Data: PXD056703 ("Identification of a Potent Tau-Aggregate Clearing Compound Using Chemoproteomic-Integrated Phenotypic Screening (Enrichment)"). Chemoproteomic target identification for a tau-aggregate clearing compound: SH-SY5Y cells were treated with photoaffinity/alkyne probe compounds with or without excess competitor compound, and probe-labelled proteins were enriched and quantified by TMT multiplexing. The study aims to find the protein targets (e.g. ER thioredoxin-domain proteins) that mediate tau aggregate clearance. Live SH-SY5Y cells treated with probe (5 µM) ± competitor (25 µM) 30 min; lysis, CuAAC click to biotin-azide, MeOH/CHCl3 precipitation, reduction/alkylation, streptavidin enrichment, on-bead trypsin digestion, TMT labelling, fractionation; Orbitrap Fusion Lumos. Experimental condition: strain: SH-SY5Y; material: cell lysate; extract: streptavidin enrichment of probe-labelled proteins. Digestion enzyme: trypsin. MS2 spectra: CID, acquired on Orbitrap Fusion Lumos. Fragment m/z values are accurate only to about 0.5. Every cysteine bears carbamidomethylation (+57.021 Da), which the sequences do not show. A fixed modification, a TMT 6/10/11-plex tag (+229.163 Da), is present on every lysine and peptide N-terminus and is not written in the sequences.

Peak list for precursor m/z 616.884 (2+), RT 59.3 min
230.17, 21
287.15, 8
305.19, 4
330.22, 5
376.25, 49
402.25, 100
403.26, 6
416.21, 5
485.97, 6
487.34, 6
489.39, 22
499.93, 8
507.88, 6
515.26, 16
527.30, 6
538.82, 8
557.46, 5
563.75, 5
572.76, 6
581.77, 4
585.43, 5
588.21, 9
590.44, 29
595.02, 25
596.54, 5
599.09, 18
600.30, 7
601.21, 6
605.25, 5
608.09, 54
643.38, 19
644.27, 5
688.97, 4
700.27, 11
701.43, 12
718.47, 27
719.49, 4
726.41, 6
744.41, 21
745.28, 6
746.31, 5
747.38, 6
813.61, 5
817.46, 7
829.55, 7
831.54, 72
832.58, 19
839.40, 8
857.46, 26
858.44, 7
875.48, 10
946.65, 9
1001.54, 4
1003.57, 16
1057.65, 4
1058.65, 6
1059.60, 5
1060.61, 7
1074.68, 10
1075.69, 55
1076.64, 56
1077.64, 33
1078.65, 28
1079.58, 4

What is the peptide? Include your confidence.
GDIQTLK
Estimated confidence: 0.99

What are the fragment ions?
287.15  b1
376.25  y1
402.25  b2
403.26  b2 M+1
487.34  a3
489.39  y2
515.26  b3
590.44  y3
608.09  precursor-H2O^2
643.38  b4
644.27  b4 M+1
701.43  y4-NH3
718.47  y4
719.49  y4 M+1
726.41  b5-H2O
744.41  b5
745.28  b5 M+1
813.61  y5-H2O
829.55  a6
831.54  y5
832.58  y5 M+1
839.40  b6-H2O
857.46  b6
858.44  b6 M+1
946.65  y6

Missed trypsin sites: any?
Zero missed sites.